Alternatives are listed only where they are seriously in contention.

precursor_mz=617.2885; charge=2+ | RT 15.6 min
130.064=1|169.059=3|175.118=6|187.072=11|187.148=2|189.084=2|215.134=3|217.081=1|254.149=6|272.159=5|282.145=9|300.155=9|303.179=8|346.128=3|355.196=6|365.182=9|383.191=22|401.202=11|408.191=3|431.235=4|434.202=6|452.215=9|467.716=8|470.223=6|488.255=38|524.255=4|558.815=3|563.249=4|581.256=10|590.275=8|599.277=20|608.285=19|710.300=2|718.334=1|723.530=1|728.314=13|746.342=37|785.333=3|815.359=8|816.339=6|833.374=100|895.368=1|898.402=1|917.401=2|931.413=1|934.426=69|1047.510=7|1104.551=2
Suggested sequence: EGLTSEEGQQR
Probability: 0.99
Mods: none
Theoretical neutral mass: 1232.5633 Da
Precursor error: -0.7 ppm
Backbone bonds with an ion: 8 of 10
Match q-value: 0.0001
Source protein: Plasma membrane ATPase (CEY00_Acc22147, A0A2R6PSM6)
Organism: Actinidia chinensis
Measured neutral mass: 1232.562 Da
Residues the ladder does not order: E1-G2
Peak labels: 169.059 = b2-H2O; 175.118 = y1; 187.072 = b2; 217.081 = int(SE); 272.159 = a3; 282.145 = b3-H2O; 300.155 = b3; 303.179 = y2; 383.191 = b4-H2O; 401.202 = b4; 408.191 = y7-H2O 2+; 431.235 = y3; 467.716 = y8 2+; 470.223 = b5-H2O; 488.255 = y4; 524.255 = y9 2+; 599.277 = b6-H2O; 608.285 = parent-H2O 2+; 728.314 = b7-H2O; 746.342 = y6; 785.333 = b8-H2O; 815.359 = y7-H2O; 816.339 = y7-NH3; 833.374 = y7; 917.401 = y8-NH3; 931.413 = b9; 934.426 = y8; 1047.510 = y9

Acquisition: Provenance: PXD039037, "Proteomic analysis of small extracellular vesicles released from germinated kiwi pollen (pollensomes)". The sample comes from Actinidia chinensis. Conditions of this sample: material: extracellular vesicles from pollen; treatment: germinated pollen; medium: germination medium (10% sucrose, boric acid, calcium nitrate). Proteins were cut into peptides with trypsin. Data acquired on TripleTOF 6600.